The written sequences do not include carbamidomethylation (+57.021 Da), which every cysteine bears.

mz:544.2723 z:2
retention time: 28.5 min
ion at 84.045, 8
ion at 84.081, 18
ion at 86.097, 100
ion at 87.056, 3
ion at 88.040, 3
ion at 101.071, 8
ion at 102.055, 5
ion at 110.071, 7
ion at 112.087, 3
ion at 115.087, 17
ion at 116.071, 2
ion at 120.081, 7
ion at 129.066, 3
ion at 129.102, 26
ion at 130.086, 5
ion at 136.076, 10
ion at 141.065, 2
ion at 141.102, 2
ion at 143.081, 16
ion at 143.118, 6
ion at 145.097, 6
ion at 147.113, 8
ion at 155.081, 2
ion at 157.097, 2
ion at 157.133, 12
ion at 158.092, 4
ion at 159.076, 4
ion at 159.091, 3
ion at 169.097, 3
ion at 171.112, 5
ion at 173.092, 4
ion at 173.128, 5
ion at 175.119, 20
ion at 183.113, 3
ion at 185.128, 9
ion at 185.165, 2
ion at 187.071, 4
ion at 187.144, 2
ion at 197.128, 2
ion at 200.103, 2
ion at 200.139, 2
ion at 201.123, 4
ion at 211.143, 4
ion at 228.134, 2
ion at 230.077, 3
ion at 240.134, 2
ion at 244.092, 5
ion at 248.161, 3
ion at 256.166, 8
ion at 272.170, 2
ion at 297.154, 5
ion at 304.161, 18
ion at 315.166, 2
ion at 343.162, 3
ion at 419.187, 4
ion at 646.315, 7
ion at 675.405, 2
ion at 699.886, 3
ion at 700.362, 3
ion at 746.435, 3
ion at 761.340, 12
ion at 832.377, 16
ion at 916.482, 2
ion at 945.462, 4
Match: AALADNIDER - 99%
Explained intensity: 61% | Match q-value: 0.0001 | Protein match: Uncharacterized protein (PANT1444_LOCUS14286, A0A7S0EWY1) | Location: 294-303 | Taxon: Phaeocystis antarctica
Annotated peaks: 86.10 immonium L/I, 175.12 y1, 304.16 y2, 115.09 a2, 143.08 b2, 832.38 y7, 157.13 AL-CO internal, 761.34 y6, 185.13 AL internal, 256.17 b3, 84.05 immonium E-H2O, 646.32 y5, 102.06 immonium E, 159.08 AD-CO internal, 945.46 y8, 187.07 AD internal, 419.19 y3, 158.09 y1-NH3, 88.04 immonium D, 87.06 immonium N, 343.16 DNI internal, 230.08 DN internal, 112.09 immonium R-NH3, 228.13 NI internal, 200.14 NI-CO internal

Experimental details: This one is from Phaeocystis antarctica. Enzyme used for proteolysis: trypsin. Data were collected on Q Exactive.